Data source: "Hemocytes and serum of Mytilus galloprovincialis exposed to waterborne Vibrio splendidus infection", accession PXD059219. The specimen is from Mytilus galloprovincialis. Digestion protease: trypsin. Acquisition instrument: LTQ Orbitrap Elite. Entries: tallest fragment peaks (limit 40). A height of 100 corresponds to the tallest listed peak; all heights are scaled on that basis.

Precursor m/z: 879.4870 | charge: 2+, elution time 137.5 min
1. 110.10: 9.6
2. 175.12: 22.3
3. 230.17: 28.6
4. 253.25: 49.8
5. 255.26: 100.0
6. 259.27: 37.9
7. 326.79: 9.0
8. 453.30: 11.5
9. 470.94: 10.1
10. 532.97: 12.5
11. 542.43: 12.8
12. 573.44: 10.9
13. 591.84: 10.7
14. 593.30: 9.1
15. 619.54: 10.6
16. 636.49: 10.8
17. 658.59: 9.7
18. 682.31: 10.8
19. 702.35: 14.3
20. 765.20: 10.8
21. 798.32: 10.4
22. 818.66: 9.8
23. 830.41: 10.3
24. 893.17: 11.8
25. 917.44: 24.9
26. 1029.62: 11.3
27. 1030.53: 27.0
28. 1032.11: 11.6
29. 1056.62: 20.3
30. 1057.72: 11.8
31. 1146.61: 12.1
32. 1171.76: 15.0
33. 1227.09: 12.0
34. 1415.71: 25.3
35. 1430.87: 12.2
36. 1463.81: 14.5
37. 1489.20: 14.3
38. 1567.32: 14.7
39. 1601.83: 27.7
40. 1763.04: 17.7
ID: [TMT6plex]-LEDDQSLIAQLQR (confident, 99%)
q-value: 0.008
Measured neutral mass: 1756.959 Da
Order taken from the database: E2-D4, I8-Q12
Peak assignments:
y1 175.12
y9 1056.62
y12 1415.71
b4 702.35
b5 830.41
b6 917.44
b7 1030.53
cleaved tag 230.17